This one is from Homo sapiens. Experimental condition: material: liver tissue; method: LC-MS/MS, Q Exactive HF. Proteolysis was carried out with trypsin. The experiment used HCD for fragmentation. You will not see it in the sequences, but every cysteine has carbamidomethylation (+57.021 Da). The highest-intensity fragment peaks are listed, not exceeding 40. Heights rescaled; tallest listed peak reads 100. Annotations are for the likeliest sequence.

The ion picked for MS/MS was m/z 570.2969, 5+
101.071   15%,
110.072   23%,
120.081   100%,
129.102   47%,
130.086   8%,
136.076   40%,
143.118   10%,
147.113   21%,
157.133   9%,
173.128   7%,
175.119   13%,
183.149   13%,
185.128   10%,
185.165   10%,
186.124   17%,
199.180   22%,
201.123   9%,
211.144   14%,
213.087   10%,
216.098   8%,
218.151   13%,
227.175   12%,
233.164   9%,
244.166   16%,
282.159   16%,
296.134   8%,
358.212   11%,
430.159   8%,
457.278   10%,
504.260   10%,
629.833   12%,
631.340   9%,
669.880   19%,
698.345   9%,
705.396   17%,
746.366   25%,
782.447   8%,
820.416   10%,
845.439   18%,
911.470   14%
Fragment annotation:
* 147.113 = y1
* 218.151 = y2
* 631.340 = y6
* 746.366 = y7
* 845.439 = y8
* 186.124 = b2
* 504.260 = b14 3+
* 820.416 = b22 3+
* 129.102 = y1-H2O
* 130.086 = y1-NH3
* 201.123 = y2-NH3
* 629.833 = b12-H2O 2+
* 183.149 = internal PI-CO
* 211.144 = internal PI
* 216.098 = internal SQ
* 430.159 = internal DENA
* 101.071 = Q immonium
* 110.072 = H immonium
* 120.081 = F immonium
* 136.076 = Y immonium
Candidate peptides:
1. GKPIHHFLGTSTFSQYTVVDENAVAK via the M+1 peak - 0.90
Formula: C129H196N34O39
Calculated monoisotopic mass: 2845.4399 Da
Backbone bonds with an ion: 8 of 25
Protein: All-trans-retinol dehydrogenase [NAD(+)] ADH1B (ADH1B, P00325)
Taxon: Homo sapiens
Observed mass: 2846.448 Da (M+1 peak)